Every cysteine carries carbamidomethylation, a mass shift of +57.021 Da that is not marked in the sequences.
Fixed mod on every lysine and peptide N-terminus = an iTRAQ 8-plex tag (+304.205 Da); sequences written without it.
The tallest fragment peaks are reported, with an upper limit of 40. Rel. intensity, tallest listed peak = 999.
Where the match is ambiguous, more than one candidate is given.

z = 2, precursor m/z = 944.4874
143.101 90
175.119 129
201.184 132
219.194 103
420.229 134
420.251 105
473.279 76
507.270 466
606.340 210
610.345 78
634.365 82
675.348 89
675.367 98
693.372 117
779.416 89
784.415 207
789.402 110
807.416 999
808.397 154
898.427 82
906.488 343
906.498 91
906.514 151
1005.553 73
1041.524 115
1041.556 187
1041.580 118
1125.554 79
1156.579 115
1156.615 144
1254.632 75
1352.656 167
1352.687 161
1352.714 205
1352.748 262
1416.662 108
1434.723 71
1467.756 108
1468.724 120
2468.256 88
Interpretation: DTLENISEAYATTR (90%)
Explained intensity: 8%; Cleavages seen: 5 of 13; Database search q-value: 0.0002; Precursor neutral mass: 1886.960 Da; Residues the ladder does not order: T2-L3, N5-I6, S7-T13
Annotated peaks:
ion	m/z
y1	175.119
y8	898.427
y10	1125.554
y13	1468.724
b3	634.365
Another precursor seems to contribute: SDVSNVVNADEFEYKDPVDGSISSHQGIR/4 at m/z 943.98, with y4 473.279, b2 507.270, b3 606.340, y5 610.345, b4 693.372, b5 807.416, b6 906.488, b7 1005.553, y13 1352.687

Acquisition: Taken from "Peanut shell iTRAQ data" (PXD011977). The sample analysed here came from Arachis hypogaea. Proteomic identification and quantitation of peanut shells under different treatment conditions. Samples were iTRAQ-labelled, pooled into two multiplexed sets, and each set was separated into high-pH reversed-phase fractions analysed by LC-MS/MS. Protein cleavage by trypsin. The experiment used TripleTOF 5600 as its mass spectrometer.